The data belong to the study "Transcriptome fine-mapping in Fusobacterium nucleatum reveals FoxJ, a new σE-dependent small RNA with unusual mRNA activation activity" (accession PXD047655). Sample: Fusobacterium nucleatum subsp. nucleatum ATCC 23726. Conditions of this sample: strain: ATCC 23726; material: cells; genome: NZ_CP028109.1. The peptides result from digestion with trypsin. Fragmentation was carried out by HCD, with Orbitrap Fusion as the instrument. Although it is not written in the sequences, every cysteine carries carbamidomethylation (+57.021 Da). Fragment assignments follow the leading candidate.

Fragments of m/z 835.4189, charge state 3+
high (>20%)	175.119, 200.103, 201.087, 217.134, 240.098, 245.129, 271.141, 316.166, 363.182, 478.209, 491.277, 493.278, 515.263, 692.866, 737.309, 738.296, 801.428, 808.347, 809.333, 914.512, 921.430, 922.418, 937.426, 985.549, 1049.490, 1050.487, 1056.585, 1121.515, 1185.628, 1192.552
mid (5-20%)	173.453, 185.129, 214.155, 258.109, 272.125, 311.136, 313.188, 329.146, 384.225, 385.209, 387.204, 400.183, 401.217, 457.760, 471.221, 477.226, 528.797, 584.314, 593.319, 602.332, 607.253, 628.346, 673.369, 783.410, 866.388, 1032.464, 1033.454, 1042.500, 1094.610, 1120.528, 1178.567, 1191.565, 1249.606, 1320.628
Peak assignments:
y1 +R 175.119
y3 +GM 363.182
y4 +N 477.226
y6 +ME 737.309
y7 +A 808.347
y8 +I 921.430
y9 +Q 1049.490
y10 +A 1120.528
y11 +A 1191.565
b4 384.225
b6 +FA 602.332
b7 +A 673.369
b8 +Q 801.428
b8++ 401.217
b9 +I 914.512
b9++ 457.760
b10 +A 985.549
b10++ 493.278
b11 +A 1056.585
b11++ 528.797
b12 +E 1185.628
b12++ 593.319
b14++ +QA 692.866
y9-NH3 1032.464
b8-H2O 783.410
int. IA 185.129
int. AQ 200.103
int. AE 201.087
int. PF-CO 217.134
int. EQ-H2O 240.098
int. PF 245.129
int. EQ 258.109
int. AAQ 271.141
int. AAE 272.125
int. AEQ-H2O 311.136
int. AQI 313.188
int. PFA 316.166
int. AEQ 329.146
int. IAAE 385.209
int. PFAA 387.204
int. AAEQ 400.183
int. PFAAQ 515.263
int. PFAAQI 628.346
Match: KGTPFAAQIAAEQAAQIAMENGMR
Probability correct: 0.99
Elemental formula: C106H174N32O34S2
Calculated mass: 2503.2312 Da
Precursor error: +1.5 ppm
Explained intensity: 65%
Backbone bonds with an ion: 17 of 23
From protein: Small ribosomal subunit protein uS11 (rpsK, Q8RE42)
Order not fixed by the main ion series: K1-P4, F5-A6, M19-E20, G22-M23